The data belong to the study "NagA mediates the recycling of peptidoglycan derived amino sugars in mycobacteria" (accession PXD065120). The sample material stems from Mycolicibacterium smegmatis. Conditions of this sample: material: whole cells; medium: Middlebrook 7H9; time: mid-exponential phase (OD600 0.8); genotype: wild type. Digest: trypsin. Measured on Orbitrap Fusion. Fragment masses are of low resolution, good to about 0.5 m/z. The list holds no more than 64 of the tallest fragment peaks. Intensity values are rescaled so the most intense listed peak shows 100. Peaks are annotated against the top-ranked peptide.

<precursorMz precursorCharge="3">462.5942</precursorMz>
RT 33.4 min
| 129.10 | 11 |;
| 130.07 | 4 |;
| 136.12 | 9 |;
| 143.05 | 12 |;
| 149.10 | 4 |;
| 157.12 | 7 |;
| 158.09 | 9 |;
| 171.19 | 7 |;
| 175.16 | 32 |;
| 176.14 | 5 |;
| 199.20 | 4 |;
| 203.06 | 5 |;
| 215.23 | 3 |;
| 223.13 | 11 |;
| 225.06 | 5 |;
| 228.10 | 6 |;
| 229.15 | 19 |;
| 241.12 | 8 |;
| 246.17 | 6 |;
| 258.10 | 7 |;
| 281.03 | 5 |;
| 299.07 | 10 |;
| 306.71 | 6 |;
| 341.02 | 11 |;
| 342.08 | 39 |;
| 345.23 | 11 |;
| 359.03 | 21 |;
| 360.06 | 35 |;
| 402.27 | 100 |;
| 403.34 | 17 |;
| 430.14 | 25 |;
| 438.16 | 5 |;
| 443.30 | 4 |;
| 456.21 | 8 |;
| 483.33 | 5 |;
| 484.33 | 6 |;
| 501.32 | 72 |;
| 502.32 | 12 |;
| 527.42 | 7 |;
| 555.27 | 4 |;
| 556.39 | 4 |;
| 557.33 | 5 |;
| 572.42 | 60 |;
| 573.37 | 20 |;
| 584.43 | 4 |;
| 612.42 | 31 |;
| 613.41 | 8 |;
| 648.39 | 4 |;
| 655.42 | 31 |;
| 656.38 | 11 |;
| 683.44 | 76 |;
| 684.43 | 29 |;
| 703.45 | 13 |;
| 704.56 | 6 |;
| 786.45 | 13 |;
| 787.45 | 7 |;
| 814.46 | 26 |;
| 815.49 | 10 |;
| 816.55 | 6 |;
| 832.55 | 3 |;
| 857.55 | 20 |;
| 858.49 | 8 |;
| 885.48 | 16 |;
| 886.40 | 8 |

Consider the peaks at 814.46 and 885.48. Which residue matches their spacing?
It works out to 71.02, which fits alanine (A) (residue mass 71.04).

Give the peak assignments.
175.16: y1 +R
246.17: y2 +A
345.23: y3 +V
402.27: y4 +G
501.32: y5 +V
572.42: y6 +A
703.45: y7 +M
258.10: b2 +TR
456.21: b4 +PT
612.42: b6 +VG
306.71: b6^2
683.44: b7 +A
342.08: b7^2
814.46: b8 +M
885.48: b9 +A
443.30: b9^2
157.12: y1-18
158.09: y1-17
483.33: y5-18
241.12: b2-17
584.43: a6
403.34: y4 iso1
502.32: y5 iso1
573.37: y6 iso1
613.41: b6 iso1
684.43: b7 iso1
704.56: y7 iso1
815.49: b8 iso1
886.40: b9 iso1

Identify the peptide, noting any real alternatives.
TRPTVGAMAVGVAR (99%)

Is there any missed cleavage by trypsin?
No site was missed.